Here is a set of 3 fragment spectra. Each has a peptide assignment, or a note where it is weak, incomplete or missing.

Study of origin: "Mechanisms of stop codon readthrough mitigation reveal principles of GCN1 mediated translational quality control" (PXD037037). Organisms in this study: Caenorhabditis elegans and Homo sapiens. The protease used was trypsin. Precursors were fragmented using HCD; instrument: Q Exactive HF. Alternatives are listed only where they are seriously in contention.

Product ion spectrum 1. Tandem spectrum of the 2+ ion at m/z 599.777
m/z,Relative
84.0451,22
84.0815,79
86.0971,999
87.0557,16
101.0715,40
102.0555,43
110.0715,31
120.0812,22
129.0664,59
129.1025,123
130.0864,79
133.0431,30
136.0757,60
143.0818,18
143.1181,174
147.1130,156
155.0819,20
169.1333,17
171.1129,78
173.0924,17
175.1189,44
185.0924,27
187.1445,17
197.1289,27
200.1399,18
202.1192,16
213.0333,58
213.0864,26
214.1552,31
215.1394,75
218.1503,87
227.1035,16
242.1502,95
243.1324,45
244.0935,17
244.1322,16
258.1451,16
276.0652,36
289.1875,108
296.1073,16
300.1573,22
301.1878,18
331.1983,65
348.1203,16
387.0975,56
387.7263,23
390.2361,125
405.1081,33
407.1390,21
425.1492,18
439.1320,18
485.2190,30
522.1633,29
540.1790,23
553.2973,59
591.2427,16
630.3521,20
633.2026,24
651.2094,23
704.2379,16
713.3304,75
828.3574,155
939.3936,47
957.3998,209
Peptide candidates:
#1 AGIEDC(cam)YTAAK [secure]
Ions assigned: imm. E-H2O at 84.0451, imm. K-NH3 at 84.0815, imm. L/I at 86.0971, a2 at 101.0715, imm. E at 102.0555, b2 at 129.0664, y1-H2O at 129.1025, y1-NH3 at 130.0864, imm. C(cam) at 133.0431, imm. Y at 136.0757, int AA at 143.0818, int GI-CO at 143.1181, y1 at 147.1130, int TA-H2O at 155.0819, int GI at 171.1129, int TA at 173.0924, y2-H2O at 200.1399, a3 at 214.1552, int IE-CO at 215.1394, y2 at 218.1503, b3 at 242.1502, int IE at 243.1324, int DC(cam) at 276.0652, y3 at 289.1875, int GIE at 300.1573, int EDC(cam)-H2O at 387.0975, y4 at 390.2361, int EDC(cam) at 405.1081, int C(cam)YT-H2O at 407.1390, int C(cam)YT at 425.1492, int DC(cam)Y at 439.1320, int DC(cam)YT at 540.1790, y5 at 553.2973, y6 at 713.3304, y7 at 828.3574, y8-H2O at 939.3936, y8 at 957.3998

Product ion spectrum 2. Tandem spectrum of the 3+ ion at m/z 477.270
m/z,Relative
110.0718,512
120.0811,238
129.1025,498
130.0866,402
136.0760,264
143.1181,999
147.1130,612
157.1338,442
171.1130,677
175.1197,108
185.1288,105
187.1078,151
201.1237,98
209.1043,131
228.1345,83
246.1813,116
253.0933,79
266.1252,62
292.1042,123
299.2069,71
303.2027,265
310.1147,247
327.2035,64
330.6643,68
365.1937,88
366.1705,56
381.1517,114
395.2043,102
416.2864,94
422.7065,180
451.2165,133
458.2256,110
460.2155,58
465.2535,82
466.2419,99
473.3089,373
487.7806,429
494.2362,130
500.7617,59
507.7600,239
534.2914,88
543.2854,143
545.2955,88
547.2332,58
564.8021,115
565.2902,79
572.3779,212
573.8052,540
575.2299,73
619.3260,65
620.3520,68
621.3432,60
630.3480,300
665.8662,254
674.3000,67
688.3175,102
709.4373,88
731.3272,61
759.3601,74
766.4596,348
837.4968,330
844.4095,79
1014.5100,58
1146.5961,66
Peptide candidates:
#1 VAIGDHAGHVGLGVK [secure]
Ions assigned: imm. H at 110.0718, y1-H2O at 129.1025, y1-NH3 at 130.0866, a2 at 143.1181, y1 at 147.1130, int AI-CO at 157.1338, b2 at 171.1130, int AI at 185.1288, int HA at 209.1043, int GLG at 228.1345, y2 at 246.1813, int DH at 253.0933, int HAG at 266.1252, y3 at 303.2027, int GDH at 310.1147, int VGLG at 327.2035, int AGHV at 365.1937, int GDHA at 381.1517, y4 at 416.2864, y5 at 473.3089, y10++ at 487.7806, b11++ at 507.7600, y11++ at 545.2955, y12-H2O++ at 564.8021, y12-NH3++ at 565.2902, y6 at 572.3779, y12++ at 573.8052, y13-H2O++ at 621.3432, y13++ at 630.3480, y14++ at 665.8662, y7 at 709.4373, y8 at 766.4596, y9 at 837.4968, b11 at 1014.5100, y12 at 1146.5961

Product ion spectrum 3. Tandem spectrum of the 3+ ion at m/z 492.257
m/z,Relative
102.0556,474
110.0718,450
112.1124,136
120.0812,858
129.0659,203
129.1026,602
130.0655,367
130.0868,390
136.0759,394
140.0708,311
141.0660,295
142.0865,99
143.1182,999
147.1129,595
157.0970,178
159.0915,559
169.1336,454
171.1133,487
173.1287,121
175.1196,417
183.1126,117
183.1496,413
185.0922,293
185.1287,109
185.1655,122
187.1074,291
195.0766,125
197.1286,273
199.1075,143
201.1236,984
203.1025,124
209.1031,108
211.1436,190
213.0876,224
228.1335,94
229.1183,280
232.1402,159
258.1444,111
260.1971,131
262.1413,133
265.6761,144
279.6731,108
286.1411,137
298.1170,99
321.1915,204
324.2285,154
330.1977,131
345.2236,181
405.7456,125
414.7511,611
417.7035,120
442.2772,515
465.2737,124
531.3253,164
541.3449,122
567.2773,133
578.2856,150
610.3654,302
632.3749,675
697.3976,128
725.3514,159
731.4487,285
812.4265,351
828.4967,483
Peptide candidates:
#1 ETEWTPVTK(cm)LGR [favoured]
Ions assigned: a1 at 102.0556, imm. W at 159.0915, y1 at 175.1196, a2 at 203.1025, b2-H2O at 213.0876, y2 at 232.1402, y3 at 345.2236, y7-H2O++ at 405.7456, y7++ at 414.7511, y8++ at 465.2737, y4 at 531.3253, y5 at 632.3749, y6 at 731.4487, y7 at 828.4967